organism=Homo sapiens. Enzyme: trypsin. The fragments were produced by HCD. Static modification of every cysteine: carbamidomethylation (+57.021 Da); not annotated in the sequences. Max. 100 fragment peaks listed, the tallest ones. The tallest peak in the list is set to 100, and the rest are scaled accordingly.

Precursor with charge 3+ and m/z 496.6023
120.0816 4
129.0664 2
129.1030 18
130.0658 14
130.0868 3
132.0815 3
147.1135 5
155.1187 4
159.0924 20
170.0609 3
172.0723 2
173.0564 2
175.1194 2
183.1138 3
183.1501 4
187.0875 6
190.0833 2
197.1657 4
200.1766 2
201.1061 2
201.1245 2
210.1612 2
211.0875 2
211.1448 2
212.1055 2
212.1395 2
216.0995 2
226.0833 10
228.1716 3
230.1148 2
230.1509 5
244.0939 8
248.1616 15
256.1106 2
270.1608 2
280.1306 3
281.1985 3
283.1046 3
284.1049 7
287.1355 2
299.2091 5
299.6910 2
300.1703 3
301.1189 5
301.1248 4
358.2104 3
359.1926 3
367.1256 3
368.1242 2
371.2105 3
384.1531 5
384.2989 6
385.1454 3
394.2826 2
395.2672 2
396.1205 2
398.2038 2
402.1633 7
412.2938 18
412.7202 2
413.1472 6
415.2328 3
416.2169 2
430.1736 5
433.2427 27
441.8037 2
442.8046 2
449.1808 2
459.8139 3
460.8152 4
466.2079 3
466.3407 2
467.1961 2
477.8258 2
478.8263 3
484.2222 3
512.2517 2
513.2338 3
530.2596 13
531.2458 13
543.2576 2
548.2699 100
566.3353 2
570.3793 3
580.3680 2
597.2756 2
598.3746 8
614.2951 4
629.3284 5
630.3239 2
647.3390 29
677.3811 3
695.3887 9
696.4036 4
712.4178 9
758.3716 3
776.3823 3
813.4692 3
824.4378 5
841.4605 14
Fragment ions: 147.1135 is y1 +K, 248.1616 is y2 +T, 433.2427 is y4 +GQ, 548.2699 is y5 +D, 647.3390 is y6 +V, 776.3823 is y7 +E, 228.1716 is b2 +KV, 299.2091 is b3 +A, 412.2938 is b4 +L, 598.3746 is b5 +W, 299.6910 is b5^2, 712.4178 is b6 +N, 841.4605 is b7 +E, 129.1030 is y1-H2O, 130.0868 is y1-NH3, 230.1509 is y2-H2O, 358.2104 is y3-H2O, 359.1926 is y3-NH3, 415.2328 is y4-H2O, 416.2169 is y4-NH3, 530.2596 is y5-H2O, 531.2458 is y5-NH3, 629.3284 is y6-H2O, 758.3716 is y7-H2O, 210.1612 is b2-H2O, 211.1448 is b2-NH3, 281.1985 is b3-H2O, 394.2826 is b4-H2O, 395.2672 is b4-NH3, 580.3680 is b5-H2O, 695.3887 is b6-NH3, 824.4378 is b7-NH3, 412.7202 is b7-NH3^2, 200.1766 is a2, 384.2989 is a4, 570.3793 is a5, 813.4692 is a7, 173.0564 is int DG, 212.1055 is int QT-H2O, 216.0995 is int NE-CO, 226.0833 is int NE-H2O, 230.1148 is int QT, 244.0939 is int NE, 287.1355 is int GQT, 300.1703 is int LW, 371.2105 is int ALW, 402.1633 is int DGQT, 430.1736 is int WNE, 543.2576 is int LWNE, 159.0924 is Imm-W
Proposed sequence: KVALWNEVDGQTK
Confidence: near certain
Modifications: none
Elemental formula: C66H106N18O21
Monoisotopic mass: 1486.7780 Da
Bond coverage: 10 of 12
Observed mass: 1486.785 Da
Order not fixed by the main ion series: K1-V2, G10-Q11